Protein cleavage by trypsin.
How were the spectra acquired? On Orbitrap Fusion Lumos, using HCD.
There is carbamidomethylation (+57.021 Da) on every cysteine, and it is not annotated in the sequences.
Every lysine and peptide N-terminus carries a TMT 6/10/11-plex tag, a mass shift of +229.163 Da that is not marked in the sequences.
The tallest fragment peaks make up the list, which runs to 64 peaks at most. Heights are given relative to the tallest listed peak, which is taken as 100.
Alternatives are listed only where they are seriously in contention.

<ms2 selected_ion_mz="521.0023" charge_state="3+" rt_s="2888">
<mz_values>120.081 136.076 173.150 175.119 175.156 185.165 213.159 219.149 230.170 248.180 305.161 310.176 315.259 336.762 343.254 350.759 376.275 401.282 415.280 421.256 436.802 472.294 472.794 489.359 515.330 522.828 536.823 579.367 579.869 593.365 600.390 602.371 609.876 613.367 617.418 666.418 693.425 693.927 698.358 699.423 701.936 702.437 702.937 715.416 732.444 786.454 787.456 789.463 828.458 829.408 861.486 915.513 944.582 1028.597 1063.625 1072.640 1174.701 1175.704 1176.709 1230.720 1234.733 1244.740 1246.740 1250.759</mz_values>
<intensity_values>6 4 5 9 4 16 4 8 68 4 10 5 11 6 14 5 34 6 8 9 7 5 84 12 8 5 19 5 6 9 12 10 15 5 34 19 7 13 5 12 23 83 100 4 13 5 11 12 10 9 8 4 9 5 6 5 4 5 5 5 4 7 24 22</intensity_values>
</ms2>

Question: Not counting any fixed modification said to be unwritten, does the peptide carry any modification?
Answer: Modifications to report: none.

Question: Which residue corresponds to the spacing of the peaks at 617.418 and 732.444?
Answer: Between the peaks lies a gap of 115.026, matching aspartate (D), for which the residue mass is 115.027.

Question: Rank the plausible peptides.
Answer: LKEDQIK
Confidence: firm
Other candidates: nothing close

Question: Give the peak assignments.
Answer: 472.79 b4 2+; 230.17 intact tag; 617.42 y3; 376.28 y1; 536.82 b5 2+; 609.88 y6 2+; 343.25 b1; 732.44 y4; 600.39 y3-NH3; 489.36 y2; 315.26 a1; 593.37 b6 2+; 944.58 b4; 515.33 parent-NH3 3+; 415.28 b3 2+; 861.49 y5; 350.76 b2 2+; 1072.64 b5; 715.42 y4-NH3